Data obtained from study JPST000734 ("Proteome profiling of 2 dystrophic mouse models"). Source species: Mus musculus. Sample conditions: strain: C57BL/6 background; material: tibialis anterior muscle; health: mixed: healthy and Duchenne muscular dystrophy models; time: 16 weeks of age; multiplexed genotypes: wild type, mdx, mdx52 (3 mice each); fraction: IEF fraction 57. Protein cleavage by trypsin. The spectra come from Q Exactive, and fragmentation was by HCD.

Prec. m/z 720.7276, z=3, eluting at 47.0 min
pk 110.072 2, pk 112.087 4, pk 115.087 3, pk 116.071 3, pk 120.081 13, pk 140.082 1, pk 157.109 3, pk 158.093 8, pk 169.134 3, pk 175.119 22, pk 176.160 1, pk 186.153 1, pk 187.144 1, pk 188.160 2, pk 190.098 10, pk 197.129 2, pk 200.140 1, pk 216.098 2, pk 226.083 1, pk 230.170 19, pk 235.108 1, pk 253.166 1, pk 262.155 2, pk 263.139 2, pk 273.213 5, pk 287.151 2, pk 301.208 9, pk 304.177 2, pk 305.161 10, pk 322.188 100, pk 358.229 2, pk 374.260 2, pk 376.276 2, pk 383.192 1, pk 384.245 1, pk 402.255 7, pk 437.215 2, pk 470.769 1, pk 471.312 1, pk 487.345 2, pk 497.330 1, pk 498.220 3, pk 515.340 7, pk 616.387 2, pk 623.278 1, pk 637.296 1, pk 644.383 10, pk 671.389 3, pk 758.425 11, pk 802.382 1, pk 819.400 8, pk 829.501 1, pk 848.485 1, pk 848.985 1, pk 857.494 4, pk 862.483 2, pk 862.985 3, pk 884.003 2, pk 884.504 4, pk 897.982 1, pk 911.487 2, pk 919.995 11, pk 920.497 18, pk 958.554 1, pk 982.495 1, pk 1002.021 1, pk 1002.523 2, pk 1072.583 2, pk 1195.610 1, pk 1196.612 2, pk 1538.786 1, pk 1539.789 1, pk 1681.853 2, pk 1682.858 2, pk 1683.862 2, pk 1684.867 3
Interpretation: (tmt)-ATLENVTNLRPVGEDFR (confidence 99%)
Modified residues: a TMT 6/10/11-plex tag on the N-terminus
Error: +3.3 ppm
Explained intensity: 81%
Backbone bonds with an ion: 12 of 16
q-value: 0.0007
Protein: CXXC motif containing zinc binding protein (Czib, Q8BHG2)
Protein positions: 10-26
Protein's organism: Mus musculus
Order taken from the database: T7-N8, L9-R10, P11-V12, G13-E14
Assigned peaks:
* 175.119 = y1
* 322.188 = y2
* 437.215 = y3
* 623.278 = y5
* 819.400 = y7
* 301.208 = b1
* 402.255 = b2
* 515.340 = b3
* 644.383 = b4
* 758.425 = b5
* 857.494 = b6
* 1072.583 = b8
* 671.389 = b10++
* 862.483 = b14++
* 919.995 = b15++
* 157.109 = y1-H2O
* 158.093 = y1-NH3
* 304.177 = y2-H2O
* 305.161 = y2-NH3
* 384.245 = b2-H2O
* 497.330 = b3-H2O
* 911.487 = b15-NH3++
* 273.213 = a1
* 374.260 = a2
* 487.345 = a3
* 616.387 = a4
* 829.501 = a6
* 169.134 = internal PV-CO
* 197.129 = internal PV
* 216.098 = internal TN
* 383.192 = internal PVGE
* 498.220 = internal PVGED
* 112.087 = immonium R-NH3
* 120.081 = immonium F
* 230.170 = tag ion
* 862.985 = b14++ M+1
* 920.497 = b15++ M+1